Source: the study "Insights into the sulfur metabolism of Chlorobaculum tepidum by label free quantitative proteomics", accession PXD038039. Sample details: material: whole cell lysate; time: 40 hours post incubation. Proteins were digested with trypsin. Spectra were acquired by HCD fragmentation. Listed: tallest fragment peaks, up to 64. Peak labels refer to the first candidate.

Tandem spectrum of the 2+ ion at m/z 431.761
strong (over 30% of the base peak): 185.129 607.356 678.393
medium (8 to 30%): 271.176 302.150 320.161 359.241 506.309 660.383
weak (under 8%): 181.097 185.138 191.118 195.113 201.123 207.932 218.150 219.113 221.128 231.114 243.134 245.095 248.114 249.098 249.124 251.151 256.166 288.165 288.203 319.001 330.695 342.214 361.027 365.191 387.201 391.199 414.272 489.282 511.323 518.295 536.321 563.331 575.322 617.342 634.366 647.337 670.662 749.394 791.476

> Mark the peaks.
288.203: y2 +LR; 359.241: y3 +A; 506.309: y4 +F; 607.356: y5 +T; 678.393: y6 +A; 791.476: y7 +L; 185.129: b2 +AL; 256.166: b3 +A; 575.322: b6 +TFA; 271.176: y2-NH3; 342.214: y3-NH3; 489.282: y4-NH3; 660.383: y6-H2O; 330.695: y6-H2O++; 191.118: internal FA-CO; 219.113: internal FA; 221.128: internal TF-CO; 231.114: internal TF-H2O; 249.124: internal TF; 302.150: internal ATF-H2O; 320.161: internal ATF; 391.199: internal ATFA

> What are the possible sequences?
ALATFALR (confident, 99%)

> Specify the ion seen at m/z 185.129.
It is b2 at m/z 185.129: the first 2 residues (AL), charge 1+.

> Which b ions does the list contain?
b2, b3 and b6.